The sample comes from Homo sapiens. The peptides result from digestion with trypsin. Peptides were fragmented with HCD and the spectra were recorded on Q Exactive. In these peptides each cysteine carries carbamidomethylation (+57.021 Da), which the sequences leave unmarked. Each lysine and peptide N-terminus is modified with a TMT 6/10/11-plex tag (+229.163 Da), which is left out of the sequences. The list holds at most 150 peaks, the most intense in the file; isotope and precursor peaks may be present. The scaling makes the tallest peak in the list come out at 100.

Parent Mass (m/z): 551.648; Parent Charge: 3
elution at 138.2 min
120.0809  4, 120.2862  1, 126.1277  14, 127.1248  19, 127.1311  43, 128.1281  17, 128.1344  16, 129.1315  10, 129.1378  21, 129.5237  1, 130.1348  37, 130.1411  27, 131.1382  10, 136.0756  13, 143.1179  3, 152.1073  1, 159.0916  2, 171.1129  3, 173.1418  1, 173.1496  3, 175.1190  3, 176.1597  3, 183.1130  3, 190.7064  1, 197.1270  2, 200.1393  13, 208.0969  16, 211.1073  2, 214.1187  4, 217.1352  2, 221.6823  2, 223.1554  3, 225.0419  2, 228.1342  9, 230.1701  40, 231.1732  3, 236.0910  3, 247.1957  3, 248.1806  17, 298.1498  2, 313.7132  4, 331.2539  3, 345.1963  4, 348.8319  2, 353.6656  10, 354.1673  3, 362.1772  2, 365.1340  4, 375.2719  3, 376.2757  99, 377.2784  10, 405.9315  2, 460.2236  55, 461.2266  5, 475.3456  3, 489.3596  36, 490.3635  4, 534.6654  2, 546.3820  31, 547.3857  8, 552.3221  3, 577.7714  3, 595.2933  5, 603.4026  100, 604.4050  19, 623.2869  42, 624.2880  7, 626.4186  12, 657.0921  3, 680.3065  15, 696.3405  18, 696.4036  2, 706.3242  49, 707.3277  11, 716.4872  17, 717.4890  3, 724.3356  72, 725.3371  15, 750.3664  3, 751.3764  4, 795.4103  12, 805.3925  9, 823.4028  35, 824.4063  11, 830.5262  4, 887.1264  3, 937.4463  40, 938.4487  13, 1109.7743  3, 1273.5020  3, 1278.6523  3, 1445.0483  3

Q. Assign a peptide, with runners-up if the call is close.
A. DDYTVNLGGLK - confident

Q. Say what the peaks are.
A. 603.40 -> y4, 376.28 -> y1, 724.34 -> b4, 460.22 -> b2, 706.32 -> b4-H2O, 127.13 -> tag reporter, 623.29 -> b3, 230.17 -> whole tag, 937.45 -> b6, 130.13 -> tag reporter, 489.36 -> y2, 823.40 -> b5, 546.38 -> y3, 130.14 -> tag reporter, 129.14 -> tag reporter, 604.41 -> y4 13C, 127.12 -> tag reporter, 696.34 -> a4, 716.49 -> y5, 128.13 -> tag reporter, 128.13 -> tag reporter, 725.34 -> b4 13C, 126.13 -> tag reporter, 200.14 -> internal-NL-CO, 938.45 -> b6 13C, 136.08 -> imm(Y), 795.41 -> a5, 707.33 -> b4-H2O 13C, 824.41 -> b5 13C, 131.14 -> tag reporter, 129.13 -> tag reporter, 377.28 -> y1 13C, 228.13 -> internal-NL, 805.39 -> b5-H2O, 547.39 -> y3 13C, 624.29 -> b3 13C, 461.23 -> b2 13C, 595.29 -> a3, 214.12 -> internal-VN, 345.20 -> b1, 490.36 -> y2 13C, 830.53 -> y6, 717.49 -> y5 13C, 231.17 -> whole tag 13C, 171.11 -> internal-LG, 143.12 -> internal-LG-CO

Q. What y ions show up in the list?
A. y1, y2, y3, y4, y5 and y6.